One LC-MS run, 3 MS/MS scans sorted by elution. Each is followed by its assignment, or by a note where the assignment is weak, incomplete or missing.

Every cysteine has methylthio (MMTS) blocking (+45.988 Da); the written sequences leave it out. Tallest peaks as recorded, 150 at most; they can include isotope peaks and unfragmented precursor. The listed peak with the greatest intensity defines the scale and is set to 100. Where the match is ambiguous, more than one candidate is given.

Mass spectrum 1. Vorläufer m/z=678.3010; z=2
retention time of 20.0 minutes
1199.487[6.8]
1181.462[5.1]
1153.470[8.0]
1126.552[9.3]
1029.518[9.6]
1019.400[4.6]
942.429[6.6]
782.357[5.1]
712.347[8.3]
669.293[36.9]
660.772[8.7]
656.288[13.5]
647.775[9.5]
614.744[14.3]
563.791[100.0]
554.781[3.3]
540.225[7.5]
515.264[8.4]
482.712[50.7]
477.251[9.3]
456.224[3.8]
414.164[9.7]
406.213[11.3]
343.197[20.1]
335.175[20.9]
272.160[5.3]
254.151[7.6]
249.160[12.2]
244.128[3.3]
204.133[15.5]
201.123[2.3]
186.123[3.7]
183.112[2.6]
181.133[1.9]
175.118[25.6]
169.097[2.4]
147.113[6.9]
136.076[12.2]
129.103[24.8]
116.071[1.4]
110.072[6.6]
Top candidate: no peptide assigned

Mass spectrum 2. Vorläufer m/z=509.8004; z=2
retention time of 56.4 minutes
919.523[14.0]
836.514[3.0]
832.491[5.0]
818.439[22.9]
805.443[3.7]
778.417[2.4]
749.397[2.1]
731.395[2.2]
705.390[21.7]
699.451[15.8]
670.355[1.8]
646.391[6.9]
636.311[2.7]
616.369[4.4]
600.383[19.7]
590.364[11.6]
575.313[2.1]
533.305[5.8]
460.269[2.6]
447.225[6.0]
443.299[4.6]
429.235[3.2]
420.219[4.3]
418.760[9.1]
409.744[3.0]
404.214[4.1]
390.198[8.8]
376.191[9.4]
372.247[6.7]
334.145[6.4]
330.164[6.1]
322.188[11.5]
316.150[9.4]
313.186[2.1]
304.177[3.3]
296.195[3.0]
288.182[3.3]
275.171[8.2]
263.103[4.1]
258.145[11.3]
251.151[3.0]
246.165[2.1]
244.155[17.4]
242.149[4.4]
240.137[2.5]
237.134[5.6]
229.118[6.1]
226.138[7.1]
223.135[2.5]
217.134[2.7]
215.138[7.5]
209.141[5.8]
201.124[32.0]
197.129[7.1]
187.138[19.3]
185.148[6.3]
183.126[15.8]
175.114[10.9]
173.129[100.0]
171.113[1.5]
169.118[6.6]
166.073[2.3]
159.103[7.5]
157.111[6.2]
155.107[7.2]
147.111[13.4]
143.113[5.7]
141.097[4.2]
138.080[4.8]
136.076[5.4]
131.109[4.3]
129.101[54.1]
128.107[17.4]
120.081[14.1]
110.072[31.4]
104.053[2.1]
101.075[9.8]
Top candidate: VTLDFAKPK - 0.85
Peak assignments: 120.08 imm(F), 147.11 y1, 173.13 a2, 201.12 b2, 296.20 b3-H2O, 330.16 TLD internal, 409.74 y7++, 429.24 b4, 443.30 y4, 447.23 LDFA internal, 460.27 y8++, 590.36 y5, 705.39 y6, 919.52 y8

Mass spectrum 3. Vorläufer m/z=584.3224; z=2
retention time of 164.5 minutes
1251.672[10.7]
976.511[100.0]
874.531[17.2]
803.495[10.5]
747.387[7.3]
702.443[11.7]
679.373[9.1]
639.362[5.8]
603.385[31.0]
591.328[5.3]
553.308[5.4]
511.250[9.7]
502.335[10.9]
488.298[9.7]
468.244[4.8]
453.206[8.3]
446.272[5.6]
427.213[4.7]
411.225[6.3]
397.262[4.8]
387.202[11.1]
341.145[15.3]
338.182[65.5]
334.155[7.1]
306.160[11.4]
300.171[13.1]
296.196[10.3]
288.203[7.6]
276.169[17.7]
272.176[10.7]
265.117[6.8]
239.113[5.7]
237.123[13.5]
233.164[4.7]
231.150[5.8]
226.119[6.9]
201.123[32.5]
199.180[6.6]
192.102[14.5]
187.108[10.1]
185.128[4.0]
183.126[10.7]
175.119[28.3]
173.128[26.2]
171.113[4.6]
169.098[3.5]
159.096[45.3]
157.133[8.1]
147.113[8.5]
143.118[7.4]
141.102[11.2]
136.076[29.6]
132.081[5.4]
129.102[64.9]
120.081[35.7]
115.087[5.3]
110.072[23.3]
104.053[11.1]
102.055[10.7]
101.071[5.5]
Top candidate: not identified

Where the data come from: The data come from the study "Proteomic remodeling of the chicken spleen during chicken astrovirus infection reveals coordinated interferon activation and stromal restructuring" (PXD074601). Organism(s): Gallus gallus. The study asks how chicken astrovirus infection, linked to white chick syndrome, changes the spleen proteome. Twenty-one-day-old specific-pathogen-free White Leghorn chickens were orally infected with the virus or given PBS, and spleens taken 4 days later were compared by label-free quantitative proteomics and integrated with earlier RNA-seq data. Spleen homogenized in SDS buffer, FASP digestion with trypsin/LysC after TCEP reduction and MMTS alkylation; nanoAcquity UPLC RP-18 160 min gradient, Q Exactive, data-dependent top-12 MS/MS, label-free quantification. Recorded for this sample: strain: specific-pathogen-free White Leghorn; material: spleen; time: 4 days post-infection. Protease used: trypsin. Spectra from Q Exactive.